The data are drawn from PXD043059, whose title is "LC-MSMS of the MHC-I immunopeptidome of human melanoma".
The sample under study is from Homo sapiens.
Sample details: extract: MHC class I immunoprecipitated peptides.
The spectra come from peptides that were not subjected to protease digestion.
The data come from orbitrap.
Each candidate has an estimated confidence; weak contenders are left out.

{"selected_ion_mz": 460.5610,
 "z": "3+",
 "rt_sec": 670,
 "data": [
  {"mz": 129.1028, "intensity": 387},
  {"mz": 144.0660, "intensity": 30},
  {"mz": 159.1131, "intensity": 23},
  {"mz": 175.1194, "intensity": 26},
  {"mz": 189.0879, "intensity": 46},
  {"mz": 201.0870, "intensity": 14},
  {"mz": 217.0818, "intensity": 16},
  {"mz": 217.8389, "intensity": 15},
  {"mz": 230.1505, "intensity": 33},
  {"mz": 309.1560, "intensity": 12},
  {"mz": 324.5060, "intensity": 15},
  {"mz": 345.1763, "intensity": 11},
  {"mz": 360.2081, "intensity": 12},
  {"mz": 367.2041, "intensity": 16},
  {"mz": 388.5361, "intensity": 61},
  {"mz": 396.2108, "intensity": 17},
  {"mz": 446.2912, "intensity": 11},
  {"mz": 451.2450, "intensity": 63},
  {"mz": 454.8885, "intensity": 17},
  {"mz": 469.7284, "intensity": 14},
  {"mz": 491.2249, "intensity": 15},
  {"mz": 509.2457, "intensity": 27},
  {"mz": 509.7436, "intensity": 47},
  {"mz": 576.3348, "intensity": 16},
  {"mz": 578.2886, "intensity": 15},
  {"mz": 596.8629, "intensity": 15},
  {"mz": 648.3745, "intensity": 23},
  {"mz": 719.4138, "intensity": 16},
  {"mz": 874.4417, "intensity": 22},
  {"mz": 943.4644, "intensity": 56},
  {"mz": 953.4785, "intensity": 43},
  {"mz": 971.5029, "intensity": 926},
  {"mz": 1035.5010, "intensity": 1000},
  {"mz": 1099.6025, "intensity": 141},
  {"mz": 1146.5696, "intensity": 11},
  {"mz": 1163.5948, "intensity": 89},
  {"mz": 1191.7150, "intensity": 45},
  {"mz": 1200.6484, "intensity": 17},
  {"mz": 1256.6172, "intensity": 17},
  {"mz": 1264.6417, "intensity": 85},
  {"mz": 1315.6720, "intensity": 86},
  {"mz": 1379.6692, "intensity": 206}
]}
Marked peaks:
175.1194,y1
189.0879,a2
217.0818,b2
345.1763,b3
388.5361,y11^3
396.2108,y8^2
454.8885,prec-NH3^3
469.7284,y9^2
509.2457,b10^2
509.7436,y10-NH3^2
578.2886,y6
953.4785,b10-CH4SO
971.5029,y10-CH4SO
1035.5010,y10
1099.6025,y11-CH4SO
1146.5696,y11-NH3
1163.5948,y11
1200.6484,y12-CH4SO
1264.6417,y12
1379.6692,prec
Candidates, best first: {"DTKPM[Oxidation]GRSGATSR": 0.99}
Modifications: oxidation on M5
Elemental formula: C53H94N20O21S
Monoisotopic mass: 1378.6623 Da
Intensity explained: 75%
Backbone bonds with an ion: 8 of 12
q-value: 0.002
From protein: Induced myeloid leukemia cell differentiation protein Mcl-1 (MCL1, Q07820)
Protein's organism: Homo sapiens